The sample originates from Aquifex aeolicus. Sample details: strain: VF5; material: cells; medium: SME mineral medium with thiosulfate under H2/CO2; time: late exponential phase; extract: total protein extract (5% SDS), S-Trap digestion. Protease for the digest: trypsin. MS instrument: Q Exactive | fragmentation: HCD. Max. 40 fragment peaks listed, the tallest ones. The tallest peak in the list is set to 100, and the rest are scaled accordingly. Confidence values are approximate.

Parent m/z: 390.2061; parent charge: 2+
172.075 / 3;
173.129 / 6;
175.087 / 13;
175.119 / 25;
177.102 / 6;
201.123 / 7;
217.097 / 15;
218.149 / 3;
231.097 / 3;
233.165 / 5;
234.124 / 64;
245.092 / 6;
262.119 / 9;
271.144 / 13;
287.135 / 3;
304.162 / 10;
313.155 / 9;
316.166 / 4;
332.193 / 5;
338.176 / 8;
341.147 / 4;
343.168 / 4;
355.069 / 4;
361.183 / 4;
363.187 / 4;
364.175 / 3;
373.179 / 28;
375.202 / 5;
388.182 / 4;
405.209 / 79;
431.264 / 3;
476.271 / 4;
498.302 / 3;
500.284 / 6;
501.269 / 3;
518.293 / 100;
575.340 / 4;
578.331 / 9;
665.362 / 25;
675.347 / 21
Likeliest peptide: SFADALR
Confidence: weak
Peak assignments:
  175.119 y1+
  675.347 y6-NH3+
  217.097 b2-H2O+
  338.176 y6-NH3++